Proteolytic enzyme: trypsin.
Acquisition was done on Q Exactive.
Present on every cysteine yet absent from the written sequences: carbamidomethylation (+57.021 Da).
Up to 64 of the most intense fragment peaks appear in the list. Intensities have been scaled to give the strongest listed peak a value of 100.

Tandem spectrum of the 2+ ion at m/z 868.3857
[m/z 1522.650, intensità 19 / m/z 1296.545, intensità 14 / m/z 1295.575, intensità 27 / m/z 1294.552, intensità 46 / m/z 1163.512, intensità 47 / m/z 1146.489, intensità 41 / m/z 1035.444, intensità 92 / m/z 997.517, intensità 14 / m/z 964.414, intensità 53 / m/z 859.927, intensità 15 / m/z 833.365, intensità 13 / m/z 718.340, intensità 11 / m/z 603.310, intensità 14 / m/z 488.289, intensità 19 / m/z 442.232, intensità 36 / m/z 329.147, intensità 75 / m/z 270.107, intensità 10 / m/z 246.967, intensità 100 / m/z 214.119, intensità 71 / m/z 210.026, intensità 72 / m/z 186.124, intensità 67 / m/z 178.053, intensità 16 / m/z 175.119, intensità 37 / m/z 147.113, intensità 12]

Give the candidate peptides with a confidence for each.
NVDLMQAMDDDELAR
ID confidence: firm, 99%

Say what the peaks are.
y1 175.12 | a2 186.12 | b2 214.12 | b3 329.15 | b4 442.23 | y4 488.29 | y5 603.31 | y6 718.34 | y7 833.37 | y8 964.41 | y9 1035.44 | y10-17 1146.49 | y10 1163.51 | y11 1294.55 | y13 1522.65